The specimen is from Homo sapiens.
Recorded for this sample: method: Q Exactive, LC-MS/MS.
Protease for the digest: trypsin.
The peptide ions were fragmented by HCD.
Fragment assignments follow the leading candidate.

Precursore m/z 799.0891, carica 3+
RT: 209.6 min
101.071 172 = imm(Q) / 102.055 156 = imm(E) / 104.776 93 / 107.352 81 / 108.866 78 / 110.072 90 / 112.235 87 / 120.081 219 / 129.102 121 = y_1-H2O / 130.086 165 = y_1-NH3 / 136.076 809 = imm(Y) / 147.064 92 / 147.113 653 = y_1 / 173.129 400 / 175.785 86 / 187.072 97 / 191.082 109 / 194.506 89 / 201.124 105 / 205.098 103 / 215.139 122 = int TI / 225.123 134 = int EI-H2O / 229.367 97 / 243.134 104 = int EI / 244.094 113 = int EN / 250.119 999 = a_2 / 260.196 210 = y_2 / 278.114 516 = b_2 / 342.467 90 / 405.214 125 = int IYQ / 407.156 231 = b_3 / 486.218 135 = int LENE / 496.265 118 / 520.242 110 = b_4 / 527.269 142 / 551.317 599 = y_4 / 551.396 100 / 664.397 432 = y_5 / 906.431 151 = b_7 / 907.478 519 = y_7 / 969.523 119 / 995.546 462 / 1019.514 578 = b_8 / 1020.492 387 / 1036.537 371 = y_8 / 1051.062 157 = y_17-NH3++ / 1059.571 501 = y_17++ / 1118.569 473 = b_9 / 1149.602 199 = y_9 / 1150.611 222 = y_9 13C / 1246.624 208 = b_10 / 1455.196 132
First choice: NYEIERTIVQLENEIYQIK
Estimated confidence: 99%
Mods: none
Calculated mass: 2394.2431 Da
Precursor mass error: +1.0 ppm
Intensity explained: 73%
Residues whose order the peaks leave open: N1-Y2, E5-T7, N13-E14, Y16-Q17